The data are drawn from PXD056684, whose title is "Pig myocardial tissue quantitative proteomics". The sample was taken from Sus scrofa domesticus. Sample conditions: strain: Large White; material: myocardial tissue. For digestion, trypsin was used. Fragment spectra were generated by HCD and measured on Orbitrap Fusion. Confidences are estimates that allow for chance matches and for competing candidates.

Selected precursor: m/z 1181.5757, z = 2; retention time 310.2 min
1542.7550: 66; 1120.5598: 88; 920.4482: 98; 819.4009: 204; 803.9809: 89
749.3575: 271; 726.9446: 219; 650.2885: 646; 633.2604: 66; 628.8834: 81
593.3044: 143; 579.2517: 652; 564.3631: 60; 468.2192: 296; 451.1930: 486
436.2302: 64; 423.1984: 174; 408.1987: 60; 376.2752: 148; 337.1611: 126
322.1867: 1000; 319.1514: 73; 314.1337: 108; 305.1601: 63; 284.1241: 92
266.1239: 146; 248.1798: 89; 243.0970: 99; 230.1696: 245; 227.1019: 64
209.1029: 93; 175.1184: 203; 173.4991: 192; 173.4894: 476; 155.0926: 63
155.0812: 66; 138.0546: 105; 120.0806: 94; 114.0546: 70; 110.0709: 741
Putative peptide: [+42.0106]-AEAHQAVAFQFTVTPEGVDFR (99%)
Modifications: acetylation on the N-terminus; Molecular formula: C107H156N28O33; Calculated monoisotopic mass: 2361.1390 Da; Neutral mass: 2361.137 Da; Order not fixed by the main ion series: F9-F11, T12-V13, P15-E16, G17-D19
Peak assignments:
110.0709 imm(H)
114.0546 b1
120.0806 imm(F)
175.1184 y1
209.1029 AH internal
227.1019 PE internal
243.0970 b2
266.1239 HQ internal
284.1241 PEG internal
305.1601 y2-NH3
314.1337 b3
322.1867 y2
337.1611 AHQ internal
408.1987 AHQA internal
423.1984 a4
436.2302 HQAV internal
451.1930 b4
579.2517 b5
593.3044 y5
633.2604 b6-NH3
650.2885 b6
749.3575 b7
819.4009 y7
920.4482 y8
1120.5598 y10
1542.7550 y13